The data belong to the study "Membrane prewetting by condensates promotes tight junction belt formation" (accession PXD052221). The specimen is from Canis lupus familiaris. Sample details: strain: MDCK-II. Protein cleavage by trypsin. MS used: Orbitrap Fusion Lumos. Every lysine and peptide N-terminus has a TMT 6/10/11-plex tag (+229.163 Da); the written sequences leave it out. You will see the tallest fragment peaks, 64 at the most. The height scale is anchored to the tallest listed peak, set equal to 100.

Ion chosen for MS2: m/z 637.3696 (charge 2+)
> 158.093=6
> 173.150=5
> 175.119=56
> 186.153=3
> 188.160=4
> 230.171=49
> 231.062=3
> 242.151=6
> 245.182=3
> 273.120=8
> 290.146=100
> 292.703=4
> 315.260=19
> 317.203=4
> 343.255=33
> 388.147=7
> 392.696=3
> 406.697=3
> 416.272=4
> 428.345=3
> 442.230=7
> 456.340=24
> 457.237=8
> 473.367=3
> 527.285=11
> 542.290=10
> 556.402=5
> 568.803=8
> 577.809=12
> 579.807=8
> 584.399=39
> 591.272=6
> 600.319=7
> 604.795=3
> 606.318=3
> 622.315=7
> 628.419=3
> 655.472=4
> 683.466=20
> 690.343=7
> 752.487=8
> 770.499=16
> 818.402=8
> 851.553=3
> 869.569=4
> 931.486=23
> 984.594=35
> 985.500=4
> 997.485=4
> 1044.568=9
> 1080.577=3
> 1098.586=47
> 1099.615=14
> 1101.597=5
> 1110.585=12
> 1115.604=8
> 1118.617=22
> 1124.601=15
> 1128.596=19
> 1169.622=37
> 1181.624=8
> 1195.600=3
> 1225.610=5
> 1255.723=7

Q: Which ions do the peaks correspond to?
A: 175.119 -> y1 | 290.146 -> y2 | 591.272 -> y5 | 690.343 -> y6 | 818.402 -> y7 | 931.486 -> y8 | 343.255 -> b1 | 456.340 -> b2 | 584.399 -> b3 | 683.466 -> b4 | 770.499 -> b5 | 869.569 -> b6 | 984.594 -> b7 | 1099.615 -> b8 | 158.093 -> y1-NH3 | 273.120 -> y2-NH3 | 388.147 -> y3-NH3 | 457.237 -> y8-H2O++ | 752.487 -> b5-H2O | 851.553 -> b6-H2O | 315.260 -> a1 | 428.345 -> a2 | 556.402 -> a3 | 655.472 -> a4 | 231.062 -> internal-DD | 242.151 -> internal-LQ | 230.171 -> intact tag

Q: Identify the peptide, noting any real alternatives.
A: LLQVSVDDR, probability 0.99

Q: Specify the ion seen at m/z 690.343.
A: The m/z 690.343 peak is y6, meaning the last 6 residues (VSVDDR), charge 1+.

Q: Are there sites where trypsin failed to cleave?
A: No missed sites.